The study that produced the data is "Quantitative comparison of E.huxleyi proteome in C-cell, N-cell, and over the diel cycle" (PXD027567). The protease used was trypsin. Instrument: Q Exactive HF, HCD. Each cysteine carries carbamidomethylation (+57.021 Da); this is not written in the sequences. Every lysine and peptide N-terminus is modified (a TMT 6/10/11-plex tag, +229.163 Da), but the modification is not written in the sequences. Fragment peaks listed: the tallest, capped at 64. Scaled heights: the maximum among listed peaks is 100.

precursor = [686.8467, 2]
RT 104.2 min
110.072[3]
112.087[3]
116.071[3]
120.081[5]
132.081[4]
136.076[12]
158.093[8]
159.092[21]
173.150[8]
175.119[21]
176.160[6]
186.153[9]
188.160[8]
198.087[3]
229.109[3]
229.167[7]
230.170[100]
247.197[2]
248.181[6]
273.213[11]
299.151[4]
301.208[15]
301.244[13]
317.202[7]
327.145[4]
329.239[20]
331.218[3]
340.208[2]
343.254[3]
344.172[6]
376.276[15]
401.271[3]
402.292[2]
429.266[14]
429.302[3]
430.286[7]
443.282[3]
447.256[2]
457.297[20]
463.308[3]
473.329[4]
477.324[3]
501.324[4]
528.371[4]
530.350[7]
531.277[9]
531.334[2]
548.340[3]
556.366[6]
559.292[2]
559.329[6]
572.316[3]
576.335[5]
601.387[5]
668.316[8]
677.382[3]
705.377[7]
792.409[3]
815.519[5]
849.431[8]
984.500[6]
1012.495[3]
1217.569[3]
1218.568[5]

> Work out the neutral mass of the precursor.
Take the m/z, subtract 1.00728, multiply what remains by 2, and you get 1371.679 Da.

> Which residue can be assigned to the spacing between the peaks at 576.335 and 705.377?
Gap 129.042: glutamate (E), residue mass 129.043.

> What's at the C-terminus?
R = arginine.

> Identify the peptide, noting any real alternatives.
AQFESGYWR, confident, 99%

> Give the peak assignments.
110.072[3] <n/a>
112.087[3] <Imm-R-NH3>
116.071[3] <n/a>
120.081[5] <Imm-F>
132.081[4] <n/a>
136.076[12] <Imm-Y>
158.093[8] <y1-NH3>
159.092[21] <Imm-W>
173.150[8] <n/a>
175.119[21] <y1>
176.160[6] <n/a>
186.153[9] <n/a>
188.160[8] <n/a>
198.087[3] <n/a>
229.109[3] <n/a>
229.167[7] <n/a>
230.170[100] <tag ion>
247.197[2] <n/a>
248.181[6] <n/a>
273.213[11] <a1>
299.151[4] <n/a>
301.208[15] <b1>
301.244[13] <n/a>
317.202[7] <n/a>
327.145[4] <n/a>
329.239[20] <n/a>
331.218[3] <n/a>
340.208[2] <n/a>
343.254[3] <n/a>
344.172[6] <y2-NH3>
376.276[15] <n/a>
401.271[3] <a2>
402.292[2] <n/a>
429.266[14] <b2>
429.302[3] <n/a>
430.286[7] <n/a>
443.282[3] <n/a>
447.256[2] <n/a>
457.297[20] <n/a>
463.308[3] <n/a>
473.329[4] <n/a>
477.324[3] <n/a>
501.324[4] <n/a>
528.371[4] <n/a>
530.350[7] <n/a>
531.277[9] <n/a>
531.334[2] <n/a>
548.340[3] <a3>
556.366[6] <n/a>
559.292[2] <n/a>
559.329[6] <n/a>
572.316[3] <n/a>
576.335[5] <b3>
601.387[5] <n/a>
668.316[8] <y5>
677.382[3] <a4>
705.377[7] <b4>
792.409[3] <b5>
815.519[5] <n/a>
849.431[8] <b6>
984.500[6] <a7>
1012.495[3] <b7>
1217.569[3] <n/a>
1218.568[5] <n/a>

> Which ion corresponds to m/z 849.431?
m/z 849.431 is b6: the first 6 residues (AQFESG), charge 1+.